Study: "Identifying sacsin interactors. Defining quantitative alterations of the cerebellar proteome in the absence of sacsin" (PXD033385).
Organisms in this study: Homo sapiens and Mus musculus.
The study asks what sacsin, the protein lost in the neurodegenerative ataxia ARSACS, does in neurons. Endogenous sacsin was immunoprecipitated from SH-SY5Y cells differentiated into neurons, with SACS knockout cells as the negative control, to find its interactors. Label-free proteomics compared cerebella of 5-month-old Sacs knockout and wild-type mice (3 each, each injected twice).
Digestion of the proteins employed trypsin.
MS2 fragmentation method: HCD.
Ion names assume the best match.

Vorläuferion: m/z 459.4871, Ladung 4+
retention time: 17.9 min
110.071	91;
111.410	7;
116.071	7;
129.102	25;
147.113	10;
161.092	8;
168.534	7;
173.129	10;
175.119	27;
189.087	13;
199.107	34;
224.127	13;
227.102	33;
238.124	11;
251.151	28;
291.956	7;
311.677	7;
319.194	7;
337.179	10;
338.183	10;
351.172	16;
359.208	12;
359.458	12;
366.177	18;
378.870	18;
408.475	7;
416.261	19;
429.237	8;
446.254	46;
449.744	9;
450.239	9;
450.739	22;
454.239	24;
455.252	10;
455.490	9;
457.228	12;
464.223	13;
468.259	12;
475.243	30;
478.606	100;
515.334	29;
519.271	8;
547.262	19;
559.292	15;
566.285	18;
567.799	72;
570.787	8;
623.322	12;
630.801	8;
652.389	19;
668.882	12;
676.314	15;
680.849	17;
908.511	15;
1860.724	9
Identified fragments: immonium H (110.071), y1 (175.119), internal PE-CO (199.107), internal PE (227.102), b4(2+) (238.124), b2 (251.151), b3 (338.183), b6(2+) (351.172), y9(3+) (378.870), y3 (416.261), y11(3+) (454.239), b4-H2O (457.228), b8(2+) (464.223), b4 (475.243), y4 (515.334), y8(2+) (519.271), y9-NH3(2+) (559.292), y9(2+) (567.799), y10-H2O(2+) (623.322), y5 (652.389), y11(2+) (680.849), y7 (908.511)
Leading candidate: HLSHPEPEQQHVIQR
P(correct): 99%
PTMs: none
Elemental formula: C79H123N27O24
Mass error: -2.2 ppm
Matched intensity: 53%
Bonds covered: 10 of 14
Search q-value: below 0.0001
Species: Mus musculus